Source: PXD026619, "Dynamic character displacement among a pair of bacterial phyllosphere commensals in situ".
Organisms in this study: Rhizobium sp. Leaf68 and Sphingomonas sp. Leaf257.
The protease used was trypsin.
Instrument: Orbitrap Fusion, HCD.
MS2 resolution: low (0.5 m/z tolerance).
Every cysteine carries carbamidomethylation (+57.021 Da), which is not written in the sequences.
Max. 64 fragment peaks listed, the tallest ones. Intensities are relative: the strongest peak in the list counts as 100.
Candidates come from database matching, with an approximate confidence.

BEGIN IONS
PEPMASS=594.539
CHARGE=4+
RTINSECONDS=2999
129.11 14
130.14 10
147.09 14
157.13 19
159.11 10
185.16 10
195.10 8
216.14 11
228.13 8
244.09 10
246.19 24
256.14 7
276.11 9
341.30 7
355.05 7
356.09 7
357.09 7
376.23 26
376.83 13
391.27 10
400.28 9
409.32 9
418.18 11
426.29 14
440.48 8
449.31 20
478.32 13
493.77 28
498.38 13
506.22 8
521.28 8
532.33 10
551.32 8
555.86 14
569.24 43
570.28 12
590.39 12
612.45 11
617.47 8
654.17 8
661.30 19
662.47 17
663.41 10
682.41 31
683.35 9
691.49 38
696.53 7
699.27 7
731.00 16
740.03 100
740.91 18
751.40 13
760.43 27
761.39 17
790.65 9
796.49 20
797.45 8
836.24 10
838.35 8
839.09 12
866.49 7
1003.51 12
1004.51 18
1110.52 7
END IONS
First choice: HGITCLNTPGTIDEDYRGEVK, near certain
Formula: C100H159N29O36S; Calculated mass: 2374.1223 Da; Share of listed intensity explained: 55%; Bonds covered: 13 of 20; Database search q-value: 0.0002; Source protein: Deoxyuridine 5'-triphosphate nucleotidohydrolase (dut, A0ABU5LPA6); Location: 76-96
Fragment assignments: 740.03 (y13^2), 569.24 (b5), 691.49 (y12^2), 682.41 (b6), 493.77 (y13^3), 376.23 (y6^2), 246.19 (y2), 449.31 (b8^2), 796.49 (b7), 731.00 (y13-H2O^2), 555.86 (y9^2), 129.11 (y1-H2O), 147.09 (y1), 751.40 (y6), 570.28 (b5 iso1), 612.45 (y10^2), 391.27 (b4-H2O), 790.65 (y14^2), 683.35 (b6 iso1), 409.32 (b4), 551.32 (b5-H2O), 797.45 (b7 iso1), 195.10 (b2), 228.13 (y2-H2O), 838.35 (y15-H2O^2), 866.49 (y7), 1110.52 (y9)